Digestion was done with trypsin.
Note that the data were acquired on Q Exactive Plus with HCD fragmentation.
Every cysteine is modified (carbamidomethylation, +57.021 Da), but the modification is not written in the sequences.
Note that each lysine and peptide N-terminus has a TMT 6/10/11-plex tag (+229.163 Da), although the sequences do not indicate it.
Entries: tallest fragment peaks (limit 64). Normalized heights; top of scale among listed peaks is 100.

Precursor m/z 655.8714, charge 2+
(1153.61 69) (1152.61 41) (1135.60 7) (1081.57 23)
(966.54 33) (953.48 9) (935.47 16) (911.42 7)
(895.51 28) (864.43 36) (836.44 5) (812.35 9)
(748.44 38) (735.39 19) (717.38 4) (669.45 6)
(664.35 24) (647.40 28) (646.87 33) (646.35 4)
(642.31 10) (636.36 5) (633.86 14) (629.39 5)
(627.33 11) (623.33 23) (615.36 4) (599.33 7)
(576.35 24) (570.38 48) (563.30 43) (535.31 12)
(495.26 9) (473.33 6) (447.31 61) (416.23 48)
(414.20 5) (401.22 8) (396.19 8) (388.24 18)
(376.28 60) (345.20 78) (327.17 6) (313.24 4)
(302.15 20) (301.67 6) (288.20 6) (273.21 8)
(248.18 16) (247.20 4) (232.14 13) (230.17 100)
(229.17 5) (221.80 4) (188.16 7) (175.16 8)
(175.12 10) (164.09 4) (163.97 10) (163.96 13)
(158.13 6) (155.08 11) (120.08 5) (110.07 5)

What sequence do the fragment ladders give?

The precursor has m/z 655.8714 and charge 2+, which gives a neutral mass of 1309.728 Da.

Here is the y series, read from the C-terminus and starting from water plus a proton (19.018):
y1 376.28: +357.26 = K(+229.16)
y2 447.31: +71.03 = A
y3 576.35: +129.04 = E
y4 647.40: +71.05 = A
y5 748.44: +101.04 = T
y6 895.51: +147.07 = F
y7 966.54: +71.03 = A
Mass difference, last y ion to MH+: 344.20 = D with the terminal +229.16

The b-ion series, read from the N-terminus, with a start of 1.007 (one proton):
b1 345.20: +344.19 = D with the terminal +229.16
b2 416.23: +71.03 = A
b3 563.30: +147.07 = F
b4 664.35: +101.05 = T
b5 735.39: +71.04 = A
b6 864.43: +129.04 = E
b7 935.47: +71.04 = A
Taking water and the last b ion from MH+ leaves 357.25 = K(+229.16)

DAFTAEAK, calculated mass 1309.728 Da, is the peptide that was matched.

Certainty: near certain, 99%
Fragment annotation: 120.08 (immonium F), 230.17 (intact tag), 345.20 (b1), 376.28 (y1), 388.24 (a2), 416.23 (b2), 447.31 (y2), 535.31 (a3), 563.30 (b3), 576.35 (y3), 629.39 (y4-H2O), 636.36 (a4), 646.87 (precursor-H2O^2), 647.40 (y4), 664.35 (b4), 717.38 (b5-H2O), 735.39 (b5), 748.44 (y5), 836.44 (a6), 864.43 (b6), 895.51 (y6), 935.47 (b7), 966.54 (y7)